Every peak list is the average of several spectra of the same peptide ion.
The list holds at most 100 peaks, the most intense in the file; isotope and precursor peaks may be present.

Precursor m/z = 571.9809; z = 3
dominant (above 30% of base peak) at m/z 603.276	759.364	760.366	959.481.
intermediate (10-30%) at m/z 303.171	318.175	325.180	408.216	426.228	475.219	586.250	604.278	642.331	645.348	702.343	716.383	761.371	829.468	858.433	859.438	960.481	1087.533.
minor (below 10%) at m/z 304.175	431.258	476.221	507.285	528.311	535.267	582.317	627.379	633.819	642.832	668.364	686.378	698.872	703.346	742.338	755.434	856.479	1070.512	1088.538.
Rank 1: AVFLPVQTVGVQGDQR
Conf.: 0.99
Runners-up: none
Modified residues: none | Formula: C76H124N22O23 | Intensity explained: 86%
Fragment matches:
759.364 y7
603.276 y5
760.366 y7 iso1
959.481 y9
475.219 y4
858.433 y8
303.171 y2
702.343 y6
318.175 b3
604.278 y5 iso1
642.331 y12^2+
586.250 y5-17
960.481 y9 iso1
1087.533 y10
325.180 int PVQ
859.438 y8 iso1
761.371 y7 iso2
426.228 int PVQT
742.338 y7-17
431.258 b4
856.479 b8
642.832 y12^2+ iso1
582.317 int PVQTVG
633.819 y12-17^2+
1088.538 y10 iso1
703.346 y6 iso1
476.221 y4 iso1
755.434 b7
698.872 y13^2+
627.379 b6
535.267 y10-18^2+
528.311 b5
1070.512 y10-17
304.175 y2 iso1

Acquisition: Source species: Zea mays. The spectra were recorded with CID fragmentation.